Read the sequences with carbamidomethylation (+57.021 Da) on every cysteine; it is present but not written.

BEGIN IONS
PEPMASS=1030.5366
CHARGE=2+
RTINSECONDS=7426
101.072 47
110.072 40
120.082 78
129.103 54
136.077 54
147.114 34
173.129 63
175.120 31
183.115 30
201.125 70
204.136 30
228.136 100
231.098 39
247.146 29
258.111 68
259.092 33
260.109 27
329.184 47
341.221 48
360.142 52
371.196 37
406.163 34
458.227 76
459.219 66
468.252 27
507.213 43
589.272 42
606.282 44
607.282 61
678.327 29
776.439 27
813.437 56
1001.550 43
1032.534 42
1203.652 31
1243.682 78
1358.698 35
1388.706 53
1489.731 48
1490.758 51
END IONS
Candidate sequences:
* SIQELMDPLTDHVIYTGK - 90%
Modifications: none
Elemental formula: C91H146N22O30S
Calculated monoisotopic mass: 2059.0296 Da
Mass error: +14.1 ppm
Explained intensity: 41%
Bond coverage: 9 of 17
Observed mass: 2059.059 Da
Residues the ladder does not order: S1-I2, P8-I14, Y15-T16
Interpreted peaks: 101.07 is Q immonium | 110.07 is H immonium | 129.10 is y1-H2O+ | 136.08 is Y immonium | 147.11 is y1+ | 173.13 is a2+ | 183.12 is b2-H2O+ | 201.13 is b2+ | 204.14 is y2+ | 329.18 is b3+ | 371.20 is internal IQE | 458.23 is b4+ | 468.25 is y4+ | 1243.68 is y11+ | 1358.70 is y12+ | 1489.73 is y13+

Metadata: Sample source (organism): Candida albicans. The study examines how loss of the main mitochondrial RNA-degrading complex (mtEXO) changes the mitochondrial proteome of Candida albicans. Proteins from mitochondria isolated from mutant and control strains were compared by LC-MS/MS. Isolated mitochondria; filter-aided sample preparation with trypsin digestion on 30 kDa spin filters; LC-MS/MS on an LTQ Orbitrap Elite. Sample conditions: material: isolated mitochondria; extract: FASP trypsin digest. Digestion: trypsin. The measurements used LTQ Orbitrap Elite as the mass spectrometer and HCD for fragmentation.